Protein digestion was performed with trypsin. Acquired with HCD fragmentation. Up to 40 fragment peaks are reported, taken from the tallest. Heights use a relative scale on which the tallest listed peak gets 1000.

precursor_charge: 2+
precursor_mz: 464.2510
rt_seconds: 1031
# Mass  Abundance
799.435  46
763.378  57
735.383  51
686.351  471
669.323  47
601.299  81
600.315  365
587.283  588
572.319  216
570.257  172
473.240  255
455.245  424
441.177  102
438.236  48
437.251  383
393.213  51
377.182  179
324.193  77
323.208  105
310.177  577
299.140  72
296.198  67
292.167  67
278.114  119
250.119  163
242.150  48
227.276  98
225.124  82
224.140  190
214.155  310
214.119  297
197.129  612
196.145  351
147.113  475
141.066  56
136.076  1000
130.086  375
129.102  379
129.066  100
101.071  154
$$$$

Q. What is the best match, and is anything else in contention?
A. QLVNYYK - 0.99

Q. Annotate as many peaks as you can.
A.
  136.076 immonium Y
  587.283 y4+
  310.177 y2+
  147.113 y1+
  686.351 y5+
  455.245 prec-H2O++
  437.251 b4-H2O+
  129.102 y1-H2O+
  130.086 y1-NH3+
  600.315 b5-H2O+
  214.155 a2+
  214.119 VN internal
  473.240 y3+
  224.140 b2-H2O+
  377.182 VNY internal
  570.257 y4-NH3+
  250.119 NY-CO internal
  101.071 a1+
  278.114 NY internal
  323.208 b3-H2O+
  441.177 NYY internal
  225.124 b2-NH3+
  601.299 b5-NH3+
  324.193 b3-NH3+
  292.167 y2-H2O+
  763.378 b6-H2O+
  242.150 b2+
  438.236 b4-NH3+
  669.323 y5-NH3+
  799.435 y6+

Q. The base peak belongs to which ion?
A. The ion at m/z 136.076 is immonium Y, corresponding to the immonium ion of tyrosine.